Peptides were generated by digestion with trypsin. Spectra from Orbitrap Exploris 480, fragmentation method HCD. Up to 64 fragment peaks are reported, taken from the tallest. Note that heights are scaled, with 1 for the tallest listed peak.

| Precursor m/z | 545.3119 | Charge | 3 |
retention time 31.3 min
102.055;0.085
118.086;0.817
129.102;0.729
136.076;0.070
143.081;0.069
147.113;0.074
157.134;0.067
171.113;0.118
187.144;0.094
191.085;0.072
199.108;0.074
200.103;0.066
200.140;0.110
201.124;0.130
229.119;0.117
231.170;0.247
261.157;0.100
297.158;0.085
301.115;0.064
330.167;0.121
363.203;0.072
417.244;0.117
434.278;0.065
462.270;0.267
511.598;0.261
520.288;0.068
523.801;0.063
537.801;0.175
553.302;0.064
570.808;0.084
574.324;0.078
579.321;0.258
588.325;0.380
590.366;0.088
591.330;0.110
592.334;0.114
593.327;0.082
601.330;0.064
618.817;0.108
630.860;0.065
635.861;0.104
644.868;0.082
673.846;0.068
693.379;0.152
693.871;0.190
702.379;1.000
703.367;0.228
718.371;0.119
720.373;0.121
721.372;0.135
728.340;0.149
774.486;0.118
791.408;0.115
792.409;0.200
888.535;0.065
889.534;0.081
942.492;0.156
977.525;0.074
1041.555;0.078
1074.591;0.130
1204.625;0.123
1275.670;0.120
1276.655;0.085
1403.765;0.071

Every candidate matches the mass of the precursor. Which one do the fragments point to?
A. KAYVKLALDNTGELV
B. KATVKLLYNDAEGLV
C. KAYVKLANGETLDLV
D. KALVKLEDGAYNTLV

Select C (KAYVKLANGETLDLV).

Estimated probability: 99%
Peak identities: 118.086 y1, 231.170 y2, 200.140 b2, 363.203 b3, 462.270 b4, 590.366 b5, 774.486 b7, 888.535 b8, 1074.591 b10, 537.801 b10²⁺, 588.325 b11²⁺, 644.868 b12²⁺, 1403.765 b13, 702.379 b13²⁺, 579.321 b11-H2O²⁺, 635.861 b12-H2O²⁺, 693.379 b13-H2O²⁺, 693.871 b13-NH3²⁺, 434.278 a4, 201.124 int(LD-CO), 229.119 int(LD), 301.115 int(NGE), 330.167 int(TLD), 102.055 imm. E, 136.076 imm. Y
Apparently also in the isolation window: TPAQMGAALAEAMKNK (3+, m/z 544.61): 147.113 y1, 199.108 b2, 261.157 y2, 520.288 y4, 591.330 y5, 720.373 y6, 728.340 b8, 791.408 y7